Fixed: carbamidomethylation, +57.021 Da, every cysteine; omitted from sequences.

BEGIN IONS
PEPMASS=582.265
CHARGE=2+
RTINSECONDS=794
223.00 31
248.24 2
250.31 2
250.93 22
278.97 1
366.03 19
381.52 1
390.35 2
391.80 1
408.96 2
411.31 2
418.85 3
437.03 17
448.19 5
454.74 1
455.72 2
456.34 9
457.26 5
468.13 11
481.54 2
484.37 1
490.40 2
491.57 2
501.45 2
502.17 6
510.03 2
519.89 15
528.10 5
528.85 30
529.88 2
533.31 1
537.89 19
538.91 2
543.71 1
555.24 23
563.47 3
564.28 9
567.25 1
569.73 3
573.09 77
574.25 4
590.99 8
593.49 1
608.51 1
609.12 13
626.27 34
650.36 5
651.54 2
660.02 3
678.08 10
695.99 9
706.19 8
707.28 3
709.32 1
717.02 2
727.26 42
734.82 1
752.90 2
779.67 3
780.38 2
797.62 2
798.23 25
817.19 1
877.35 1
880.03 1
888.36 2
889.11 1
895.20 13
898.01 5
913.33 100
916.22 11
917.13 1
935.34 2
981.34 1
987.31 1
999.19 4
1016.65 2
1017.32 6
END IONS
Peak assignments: y2 +TK = 248.24 | y3 +Y = 411.31 | y4 +G = 468.13 | y5 +S = 555.24 | y6 +A = 626.27 | y7 +T = 727.26 | y8 +A = 798.23 | y9 +D = 913.33 | b2 +SY = 250.93 | b3 +D = 366.03 | b4 +A = 437.03 | b6 +TA = 609.12 | b9 +SGY = 916.22 | b10 +T = 1017.32 | y9-H2O = 895.20 | y9-H2O++ = 448.19 | b7-H2O = 678.08 | b10-H2O = 999.19 | a2 = 223.00 | precursor-H2O++ = 573.09 | b9 M+1 = 917.13
What it could be:
* SYDATASGYTK (99%)
Formula: C50H74N12O20; Theoretical neutral mass: 1162.5142 Da; Share of listed intensity explained: 69%; Backbone bonds with an ion: 9 of 10; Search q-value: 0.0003; Protein's organism: Akkermansia muciniphila; Neutral mass: 1162.515 Da

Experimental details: The analysed material came from Akkermansia muciniphila ATCC BAA-835. Recorded for this sample: strain: Muc T (ATCC BAA-835); material: cells; genotype: wild type; medium: basal medium with 0.5% purified mucin; time: 15 h. Protein digestion was performed with trypsin. Note that the data were acquired on LTQ Orbitrap with CID fragmentation. Fragment m/z values are accurate only to about 0.5.